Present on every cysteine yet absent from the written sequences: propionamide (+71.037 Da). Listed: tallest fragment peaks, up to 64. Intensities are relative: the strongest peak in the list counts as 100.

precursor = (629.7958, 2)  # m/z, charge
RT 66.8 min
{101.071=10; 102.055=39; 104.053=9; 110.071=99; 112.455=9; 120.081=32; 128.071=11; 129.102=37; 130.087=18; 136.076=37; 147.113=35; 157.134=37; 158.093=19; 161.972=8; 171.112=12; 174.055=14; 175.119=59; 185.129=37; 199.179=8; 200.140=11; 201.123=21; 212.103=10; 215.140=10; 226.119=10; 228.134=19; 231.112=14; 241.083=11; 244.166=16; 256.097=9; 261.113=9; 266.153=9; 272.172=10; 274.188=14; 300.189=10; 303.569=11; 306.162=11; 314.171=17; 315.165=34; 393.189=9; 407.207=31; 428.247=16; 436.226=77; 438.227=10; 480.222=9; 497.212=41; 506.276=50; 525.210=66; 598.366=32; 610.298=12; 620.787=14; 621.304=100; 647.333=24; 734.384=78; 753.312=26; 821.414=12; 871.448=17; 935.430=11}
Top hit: (pyro)-QFEHLDVTMR [confident, 99%]
Mods: cyclisation to pyroglutamate on the N-terminus; Formula: C55H83N15O17S; Calculated mass: 1257.5812 Da; Intensity explained: 58%; Cleavages seen: 7 of 9; Protein: Formimidoyltransferase-cyclodeaminase (FTCD, A0A3Q1MBB6); Residues the ladder does not order: Q1-E3
Peak labels: imm(Q) (101.071), imm(E) (102.055), imm(M) (104.053), imm(H) (110.071), imm(F) (120.081), y1-17 (158.093), y1 (175.119), internal-VT (201.123), a2 (231.112), y2 (306.162), y3 (407.207), y7(2+) (436.226), a4 (497.212), y4 (506.276), b4 (525.210), parent-18(2+) (620.787), y5 (621.304), y6 (734.384), b6 (753.312), y7 (871.448), b8-18 (935.430)

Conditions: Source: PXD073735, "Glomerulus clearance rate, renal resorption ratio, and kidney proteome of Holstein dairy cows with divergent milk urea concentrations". Taxonomy: Bos taurus. The protease here was trypsin. These spectra were measured on Q Exactive HF.